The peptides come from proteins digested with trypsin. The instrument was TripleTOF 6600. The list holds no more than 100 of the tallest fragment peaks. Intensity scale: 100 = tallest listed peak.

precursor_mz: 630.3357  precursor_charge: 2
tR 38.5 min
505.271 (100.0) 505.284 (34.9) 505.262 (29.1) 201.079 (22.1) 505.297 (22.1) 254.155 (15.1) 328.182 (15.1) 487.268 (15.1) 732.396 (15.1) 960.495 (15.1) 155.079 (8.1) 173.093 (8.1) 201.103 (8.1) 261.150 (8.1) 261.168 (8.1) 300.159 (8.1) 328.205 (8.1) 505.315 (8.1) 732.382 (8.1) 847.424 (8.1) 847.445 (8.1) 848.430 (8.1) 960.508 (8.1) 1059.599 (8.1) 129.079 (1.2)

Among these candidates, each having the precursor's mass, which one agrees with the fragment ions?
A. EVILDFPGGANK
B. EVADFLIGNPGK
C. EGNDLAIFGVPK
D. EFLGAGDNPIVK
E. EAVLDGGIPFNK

E fits best. For the b and y ions, the match counts are 1 for A, 2 for B, 0 for C, 0 for D and 6 for E.

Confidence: very strong, 99%
Peak identities: 505.271 y4+ | 328.182 int. VLD | 487.268 y4-H2O+ | 732.396 y7+ | 173.093 a2+ | 261.150 y2+ | 300.159 b3+ | 847.424 y8+ | 848.430 y8+ isotope | 960.508 y9+